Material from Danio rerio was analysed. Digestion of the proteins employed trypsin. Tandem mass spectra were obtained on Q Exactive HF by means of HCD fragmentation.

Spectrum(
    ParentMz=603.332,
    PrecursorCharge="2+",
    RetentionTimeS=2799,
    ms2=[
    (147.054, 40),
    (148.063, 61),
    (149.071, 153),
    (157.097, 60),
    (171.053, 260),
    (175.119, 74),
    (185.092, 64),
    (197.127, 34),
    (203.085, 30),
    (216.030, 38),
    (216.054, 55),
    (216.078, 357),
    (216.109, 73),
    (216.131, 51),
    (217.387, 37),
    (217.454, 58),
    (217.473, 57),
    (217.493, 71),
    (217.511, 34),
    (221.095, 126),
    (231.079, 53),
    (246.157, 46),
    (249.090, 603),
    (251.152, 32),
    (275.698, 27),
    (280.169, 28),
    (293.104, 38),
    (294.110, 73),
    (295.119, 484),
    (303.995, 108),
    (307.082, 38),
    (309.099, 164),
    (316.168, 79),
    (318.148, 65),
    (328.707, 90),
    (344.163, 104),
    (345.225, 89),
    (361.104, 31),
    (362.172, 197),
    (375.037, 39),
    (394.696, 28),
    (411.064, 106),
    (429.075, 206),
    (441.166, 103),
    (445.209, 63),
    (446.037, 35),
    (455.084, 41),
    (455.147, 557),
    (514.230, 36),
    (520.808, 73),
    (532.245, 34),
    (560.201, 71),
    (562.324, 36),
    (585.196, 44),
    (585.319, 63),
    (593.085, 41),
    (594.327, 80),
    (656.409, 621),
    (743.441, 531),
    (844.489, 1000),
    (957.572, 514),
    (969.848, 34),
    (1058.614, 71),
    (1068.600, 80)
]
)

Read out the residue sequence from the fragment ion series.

The precursor ion at m/z 603.332 carries charge 2+, so its neutral mass is 1204.649 Da.

The y ions, taken from the C-terminus, build up from water plus a proton (19.018):
y1 175.119: +156.101 = R
y2 246.157: +71.038 = A
y3 345.225: +99.068 = V
y ion 656.409: +311.184 = residues left unassigned
y ion 743.441: +87.032 = S
y ion 844.489: +101.048 = T
y ion 957.572: +113.083 = L/I
y ion 1058.614: +101.042 = T
Mass difference, last y ion to MH+: 147.04 = M(+15.99)

b series, N-terminal residue first, counted from a proton (1.007):
b2 249.090: +248.083 = tentatively M(+15.99) + T, order unknown
b3 362.172: +113.082 = L/I

Result: M[+15.9949]TLTS[gap 311.184]VAR, incomplete where a mass is shown. Mass does not tell L from I, so L stands for either.

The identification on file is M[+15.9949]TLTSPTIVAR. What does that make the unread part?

311.184 = PTI (calculated 311.185)
Total: 1204.649 Da calculated, 1204.649 Da from the precursor.

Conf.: near certain, 99%
Fragment matches: y1 = 175.119, b2-CH4SO = 185.092, a2 = 221.095, b2-H2O = 231.079, y2 = 246.157, b2 = 249.090, y6²⁺ = 328.707, b3-H2O = 344.163, y3 = 345.225, b3 = 362.172, b4-H2O = 445.209, y10-H2O²⁺ = 520.808, b5-H2O = 532.245, p-H2O²⁺ = 594.327, y6 = 656.409, y7 = 743.441, y8 = 844.489, y9 = 957.572, y10 = 1058.614